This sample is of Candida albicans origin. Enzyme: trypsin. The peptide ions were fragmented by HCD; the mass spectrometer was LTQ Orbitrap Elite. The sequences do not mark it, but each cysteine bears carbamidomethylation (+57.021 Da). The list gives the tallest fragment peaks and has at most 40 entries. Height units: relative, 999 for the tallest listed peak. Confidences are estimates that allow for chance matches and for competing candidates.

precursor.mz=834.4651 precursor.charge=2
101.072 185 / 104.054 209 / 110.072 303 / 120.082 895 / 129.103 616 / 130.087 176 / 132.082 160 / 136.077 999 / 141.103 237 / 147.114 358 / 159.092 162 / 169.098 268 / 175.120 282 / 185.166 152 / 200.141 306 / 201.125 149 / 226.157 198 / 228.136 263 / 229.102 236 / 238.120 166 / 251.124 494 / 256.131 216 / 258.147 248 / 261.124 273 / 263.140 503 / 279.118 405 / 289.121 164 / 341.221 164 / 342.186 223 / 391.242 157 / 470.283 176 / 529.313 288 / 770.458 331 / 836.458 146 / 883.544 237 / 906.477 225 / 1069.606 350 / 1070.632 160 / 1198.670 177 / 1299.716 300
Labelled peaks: y1 = 175.12, y5 = 529.31, y7 = 770.46, y8 = 883.54, y10 = 1198.67, y11 = 1299.72, b2 = 169.10, b3 = 256.13, b3-H2O = 238.12, a2 = 141.10, a3 = 228.14, int(AVS) = 258.15, immonium Q = 101.07, immonium W = 159.09
Candidate: APSITEWILQPAVSR
Reliability: 99%
Chemical formula: C76H122N20O22; Monoisotopic mass: 1666.9043 Da; Precursor mass error: +6.8 ppm; Matched intensity: 29%; Backbone bonds with an ion: 8 of 14; Species: Candida albicans; Residues whose order the peaks leave open: A1-P2, E6-W7, L9-Q10, P11-S14